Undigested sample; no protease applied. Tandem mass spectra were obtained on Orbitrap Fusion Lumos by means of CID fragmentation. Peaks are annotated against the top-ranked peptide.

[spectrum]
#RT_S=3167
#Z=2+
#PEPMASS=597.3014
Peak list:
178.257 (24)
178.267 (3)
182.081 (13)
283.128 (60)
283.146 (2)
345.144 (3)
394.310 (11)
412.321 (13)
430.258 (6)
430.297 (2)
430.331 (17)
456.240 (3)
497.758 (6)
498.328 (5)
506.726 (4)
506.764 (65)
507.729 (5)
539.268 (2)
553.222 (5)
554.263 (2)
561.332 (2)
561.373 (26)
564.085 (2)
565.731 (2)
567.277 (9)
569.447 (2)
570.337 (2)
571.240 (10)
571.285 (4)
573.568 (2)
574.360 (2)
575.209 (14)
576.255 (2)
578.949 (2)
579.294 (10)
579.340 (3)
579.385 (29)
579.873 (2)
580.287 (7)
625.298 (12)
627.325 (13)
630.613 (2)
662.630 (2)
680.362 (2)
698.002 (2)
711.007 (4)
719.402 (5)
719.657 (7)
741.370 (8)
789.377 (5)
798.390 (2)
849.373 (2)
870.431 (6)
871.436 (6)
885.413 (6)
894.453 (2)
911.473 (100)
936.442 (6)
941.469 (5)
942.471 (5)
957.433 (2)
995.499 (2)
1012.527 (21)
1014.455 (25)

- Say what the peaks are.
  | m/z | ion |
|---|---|
| 182.081 | y1 |
| 283.128 | y2 |
| 567.277 | y5 |
| 680.362 | y6 |
| 627.325 | b5 |
| 741.370 | b6 |
| 798.390 | b7 |
| 911.473 | b8 |
| 456.240 | b8²⁺ |
| 1012.527 | b9 |
| 506.764 | b9²⁺ |
| 894.453 | b8-NH3 |
| 995.499 | b9-NH3 |
| 497.758 | b9-H2O²⁺ |

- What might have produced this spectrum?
  HNVYINGITY (confidence 0.99)